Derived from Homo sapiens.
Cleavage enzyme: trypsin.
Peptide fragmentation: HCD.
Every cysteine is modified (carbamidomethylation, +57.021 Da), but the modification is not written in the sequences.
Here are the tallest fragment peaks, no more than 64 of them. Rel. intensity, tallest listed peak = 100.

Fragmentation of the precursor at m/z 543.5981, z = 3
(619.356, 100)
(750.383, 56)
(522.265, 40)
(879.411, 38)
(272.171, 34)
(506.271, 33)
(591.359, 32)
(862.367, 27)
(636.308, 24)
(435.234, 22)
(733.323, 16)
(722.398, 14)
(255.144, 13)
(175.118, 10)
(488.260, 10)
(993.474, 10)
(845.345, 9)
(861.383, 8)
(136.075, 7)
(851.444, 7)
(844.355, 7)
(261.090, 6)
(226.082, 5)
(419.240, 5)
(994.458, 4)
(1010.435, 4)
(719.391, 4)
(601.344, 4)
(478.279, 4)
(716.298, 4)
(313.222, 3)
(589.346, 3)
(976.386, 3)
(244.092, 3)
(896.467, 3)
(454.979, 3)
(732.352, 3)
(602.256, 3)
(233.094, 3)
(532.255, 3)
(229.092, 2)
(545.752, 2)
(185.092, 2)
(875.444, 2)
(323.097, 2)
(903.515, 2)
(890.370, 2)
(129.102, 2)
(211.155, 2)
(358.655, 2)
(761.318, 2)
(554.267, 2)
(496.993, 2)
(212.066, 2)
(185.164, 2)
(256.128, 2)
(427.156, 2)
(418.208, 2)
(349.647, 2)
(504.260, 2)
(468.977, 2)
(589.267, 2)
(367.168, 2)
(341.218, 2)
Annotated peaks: 175.118 (y1); 272.171 (y2); 435.234 (y3); 522.265 (y4); 636.308 (y5); 1010.435 (y8); 419.240 (b3); 506.271 (b4); 619.356 (b5); 750.383 (b6); 993.474 (b8); 554.267 (b9++); 255.144 (y2-NH3); 418.208 (y3-NH3); 504.260 (y4-H2O); 732.352 (y6-H2O); 733.323 (y6-NH3); 367.168 (y6-NH3++); 861.383 (y7-H2O); 862.367 (y7-NH3); 488.260 (b4-H2O); 601.344 (b5-H2O); 545.752 (b9-NH3++); 589.267 (b10-NH3++); 478.279 (a4); 591.359 (a5); 722.398 (a6); 226.082 (EN-H2O internal); 229.092 (NN internal); 233.094 (ME-CO internal); 244.092 (EN internal); 261.090 (ME internal); 136.075 (imm(Y))
Sequence: RVYSLMENNSYPR
Assignment confidence: firm
Mods: none | Molecular formula: C70H109N21O22S | Error: -3.2 ppm | Explained intensity: 80% | Protein: Regulator of G-protein signaling 2 (RGS2, P41220) | Protein's organism: Homo sapiens | Precursor neutral mass: 1627.772 Da | Order not shown by the fragments: R1-Y3, E7-N8